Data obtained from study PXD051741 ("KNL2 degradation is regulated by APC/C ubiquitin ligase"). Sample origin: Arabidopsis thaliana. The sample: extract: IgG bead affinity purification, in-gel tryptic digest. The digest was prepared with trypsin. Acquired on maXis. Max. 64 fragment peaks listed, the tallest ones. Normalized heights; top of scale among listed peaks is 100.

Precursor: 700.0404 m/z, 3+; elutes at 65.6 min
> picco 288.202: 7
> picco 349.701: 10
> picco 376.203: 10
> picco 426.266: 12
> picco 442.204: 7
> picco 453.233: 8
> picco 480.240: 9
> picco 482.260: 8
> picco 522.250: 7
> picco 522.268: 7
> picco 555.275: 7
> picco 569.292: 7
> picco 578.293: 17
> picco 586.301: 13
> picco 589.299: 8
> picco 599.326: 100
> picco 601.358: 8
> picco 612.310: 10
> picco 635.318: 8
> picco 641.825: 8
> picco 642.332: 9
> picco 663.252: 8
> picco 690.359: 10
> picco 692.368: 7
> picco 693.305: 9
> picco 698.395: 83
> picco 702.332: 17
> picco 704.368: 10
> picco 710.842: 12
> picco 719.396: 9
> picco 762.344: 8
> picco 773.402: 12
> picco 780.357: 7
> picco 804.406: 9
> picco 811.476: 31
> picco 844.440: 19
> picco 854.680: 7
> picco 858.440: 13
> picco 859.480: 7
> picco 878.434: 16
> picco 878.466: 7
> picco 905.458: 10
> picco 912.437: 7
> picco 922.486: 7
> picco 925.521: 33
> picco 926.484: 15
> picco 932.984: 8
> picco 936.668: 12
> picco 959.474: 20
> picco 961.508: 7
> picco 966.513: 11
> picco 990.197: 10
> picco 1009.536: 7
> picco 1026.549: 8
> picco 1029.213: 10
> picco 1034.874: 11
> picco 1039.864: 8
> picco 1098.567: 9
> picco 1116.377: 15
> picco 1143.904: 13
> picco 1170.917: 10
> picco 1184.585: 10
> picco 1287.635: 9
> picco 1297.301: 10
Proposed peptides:
#1 SDTDKLIADLTNLVSSHIR - 99%
Modifications: none
Formula: C89H152N26O32
Bonds covered: 8 of 18
Order taken from the database: S1-I7, L10-T11, S15-H17, I18-R19
Fragment matches: 288.202 y2, 349.701 y6++, 480.240 b9++, 578.293 b11-H2O++, 599.326 y5, 635.318 b12-H2O++, 698.395 y6, 773.402 b7, 811.476 y7, 844.440 b8, 925.521 y8, 959.474 b9, 1009.536 y9-NH3, 1287.635 b12